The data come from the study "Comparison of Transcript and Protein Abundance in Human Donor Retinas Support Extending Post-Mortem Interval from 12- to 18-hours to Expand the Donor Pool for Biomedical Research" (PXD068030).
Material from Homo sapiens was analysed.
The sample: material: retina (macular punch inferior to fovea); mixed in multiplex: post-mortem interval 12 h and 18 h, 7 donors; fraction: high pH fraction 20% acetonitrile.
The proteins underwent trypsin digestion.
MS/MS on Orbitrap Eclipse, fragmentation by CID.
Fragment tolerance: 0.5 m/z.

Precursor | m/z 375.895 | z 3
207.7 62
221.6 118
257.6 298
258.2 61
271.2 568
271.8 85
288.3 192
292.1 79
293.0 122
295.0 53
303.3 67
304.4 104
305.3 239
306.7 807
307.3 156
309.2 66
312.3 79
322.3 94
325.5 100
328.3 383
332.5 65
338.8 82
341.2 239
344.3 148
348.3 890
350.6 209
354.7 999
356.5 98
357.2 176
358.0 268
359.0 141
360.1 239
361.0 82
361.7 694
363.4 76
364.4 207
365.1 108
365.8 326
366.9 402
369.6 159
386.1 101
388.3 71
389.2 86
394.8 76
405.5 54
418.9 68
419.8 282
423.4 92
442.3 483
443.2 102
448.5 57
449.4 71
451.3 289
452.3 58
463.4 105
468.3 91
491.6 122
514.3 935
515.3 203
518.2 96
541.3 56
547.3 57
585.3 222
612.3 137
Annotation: 288.3 y2 +IR | 514.3 y4 +PE | 257.6 y4²⁺ | 585.3 y5 +A | 442.3 b1 +[TMTpro]-H | 541.3 b2 +V | 612.3 b3 +A | 306.7 b3²⁺ | 419.8 b5²⁺ +PE | 271.2 b2²⁺ or y2-NH3 | 443.2 b1 13C | 515.3 y4 13C
Matches:
  [TMTpro]-HVAPEIR [75%]
Precursor neutral mass: 1124.663 Da